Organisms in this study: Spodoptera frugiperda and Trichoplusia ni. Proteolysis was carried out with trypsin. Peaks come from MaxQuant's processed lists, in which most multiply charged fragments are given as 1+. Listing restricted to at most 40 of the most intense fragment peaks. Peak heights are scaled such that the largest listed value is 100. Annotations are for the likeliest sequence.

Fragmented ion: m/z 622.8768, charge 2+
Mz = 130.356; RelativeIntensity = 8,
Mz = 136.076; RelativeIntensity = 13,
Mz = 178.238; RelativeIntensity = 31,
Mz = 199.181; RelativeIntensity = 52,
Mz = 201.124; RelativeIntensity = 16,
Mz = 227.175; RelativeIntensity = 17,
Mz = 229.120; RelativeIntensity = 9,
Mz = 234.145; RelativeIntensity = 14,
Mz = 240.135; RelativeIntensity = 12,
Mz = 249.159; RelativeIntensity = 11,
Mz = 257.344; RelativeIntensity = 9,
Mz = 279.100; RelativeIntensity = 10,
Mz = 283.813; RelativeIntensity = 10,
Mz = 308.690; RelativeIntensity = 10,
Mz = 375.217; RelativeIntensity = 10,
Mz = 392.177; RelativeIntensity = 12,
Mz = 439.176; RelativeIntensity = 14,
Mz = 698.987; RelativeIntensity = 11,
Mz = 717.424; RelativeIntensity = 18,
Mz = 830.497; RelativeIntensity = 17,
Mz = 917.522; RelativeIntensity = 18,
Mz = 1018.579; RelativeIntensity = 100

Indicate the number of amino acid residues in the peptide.
The peptide has 11 residues.

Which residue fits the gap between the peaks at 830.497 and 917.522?
It works out to 87.025, which fits serine (S) (residue mass 87.032).

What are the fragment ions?
| m/z | ion |
|---|---|
| 199.18 | a2 |
| 201.12 | internal SI |
| 227.18 | b2 |
| 234.15 | y2 |
| 717.42 | y6 |
| 830.50 | y7 |
| 917.52 | y8 |
| 1018.58 | y9 |

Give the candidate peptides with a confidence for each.
LLTSIQELISK
Certainty: 0.99

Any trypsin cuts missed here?
Zero.

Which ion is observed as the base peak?
The ion y9 accounts for m/z 1018.579: the last 9 residues (TSIQELISK), charge 1+.